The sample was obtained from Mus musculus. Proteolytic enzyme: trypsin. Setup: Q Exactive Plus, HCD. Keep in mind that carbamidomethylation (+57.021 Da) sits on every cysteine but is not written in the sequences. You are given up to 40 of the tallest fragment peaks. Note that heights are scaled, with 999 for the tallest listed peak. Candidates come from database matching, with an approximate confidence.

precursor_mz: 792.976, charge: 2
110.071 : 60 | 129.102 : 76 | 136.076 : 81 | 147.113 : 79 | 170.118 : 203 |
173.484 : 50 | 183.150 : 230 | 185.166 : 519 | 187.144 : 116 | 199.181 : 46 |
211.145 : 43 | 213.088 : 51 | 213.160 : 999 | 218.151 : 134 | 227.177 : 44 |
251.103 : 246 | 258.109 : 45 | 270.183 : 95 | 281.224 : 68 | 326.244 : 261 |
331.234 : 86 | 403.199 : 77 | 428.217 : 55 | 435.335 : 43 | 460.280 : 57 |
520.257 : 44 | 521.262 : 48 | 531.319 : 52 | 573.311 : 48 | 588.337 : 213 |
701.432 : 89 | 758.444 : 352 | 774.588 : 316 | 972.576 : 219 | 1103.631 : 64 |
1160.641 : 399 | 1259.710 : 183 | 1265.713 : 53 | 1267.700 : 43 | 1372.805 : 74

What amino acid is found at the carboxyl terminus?
Lysine, symbol K.

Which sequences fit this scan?
1. VLIVGMK[+86.0368]GLGAEIAK - probable

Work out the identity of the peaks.
y1 147.113, y2 218.151, y3 331.234, y4 460.280, y5 531.319, y6 588.337, y7 701.432, y8 758.444, y9 972.576, y10 1103.631, y11 1160.641, y12 1259.710, y13 1372.805, b2 213.160, b3 326.244, y1-H2O 129.102, a2 185.166, internal-LI-CO 199.181, internal-LI 227.177, internal-GAE 258.109, internal-IVG 270.183